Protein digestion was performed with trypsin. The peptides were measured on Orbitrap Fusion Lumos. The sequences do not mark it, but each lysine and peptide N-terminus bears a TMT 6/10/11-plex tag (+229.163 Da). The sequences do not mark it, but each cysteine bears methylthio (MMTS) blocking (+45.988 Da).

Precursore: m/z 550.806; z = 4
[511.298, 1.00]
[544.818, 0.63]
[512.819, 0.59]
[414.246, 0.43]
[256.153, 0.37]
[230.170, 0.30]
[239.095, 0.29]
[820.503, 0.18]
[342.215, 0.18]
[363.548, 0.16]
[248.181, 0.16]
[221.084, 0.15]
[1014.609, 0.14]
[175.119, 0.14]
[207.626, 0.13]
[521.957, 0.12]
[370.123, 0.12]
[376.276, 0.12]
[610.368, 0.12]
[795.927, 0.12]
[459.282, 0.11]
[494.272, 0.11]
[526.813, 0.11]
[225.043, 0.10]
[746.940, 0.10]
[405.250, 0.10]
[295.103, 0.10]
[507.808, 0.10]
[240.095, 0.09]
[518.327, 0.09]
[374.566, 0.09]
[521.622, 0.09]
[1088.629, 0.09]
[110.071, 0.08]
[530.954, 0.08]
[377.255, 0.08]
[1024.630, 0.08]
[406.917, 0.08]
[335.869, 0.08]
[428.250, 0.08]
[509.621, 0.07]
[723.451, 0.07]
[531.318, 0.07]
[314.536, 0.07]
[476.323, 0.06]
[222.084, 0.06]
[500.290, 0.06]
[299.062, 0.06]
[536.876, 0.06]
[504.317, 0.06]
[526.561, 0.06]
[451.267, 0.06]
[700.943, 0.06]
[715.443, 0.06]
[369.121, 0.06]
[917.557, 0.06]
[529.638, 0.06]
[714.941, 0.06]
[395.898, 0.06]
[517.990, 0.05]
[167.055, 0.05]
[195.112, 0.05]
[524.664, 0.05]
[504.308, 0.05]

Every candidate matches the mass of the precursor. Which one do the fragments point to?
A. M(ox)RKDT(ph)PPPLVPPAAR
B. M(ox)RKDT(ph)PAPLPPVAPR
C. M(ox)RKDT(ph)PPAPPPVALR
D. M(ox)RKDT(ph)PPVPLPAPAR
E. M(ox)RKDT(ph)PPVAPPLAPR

Answer: A
Ion matches (b and y): 15 for A, 6 for B, 7 for C, 11 for D and 7 for E.

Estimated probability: 0.99
Assignments:
- y1, 175.119
- y4, 414.246
- y4++, 207.626
- y5, 511.298
- y5++, 256.153
- y6, 610.368
- y7, 723.451
- y8, 820.503
- y9, 917.557
- y9++, 459.282
- y10, 1014.609
- y10++, 507.808
- b4+++, 335.869
- b9++, 795.927
- b9+++, 530.954
- y5-NH3, 494.272
- b5-H3PO4, 1088.629
- b5-H3PO4++, 544.818
- b9-H3PO4++, 746.940
- int. PP, 195.112
- int. PPPL, 405.250
- int. PPPLV, 504.317
- cleaved tag, 230.170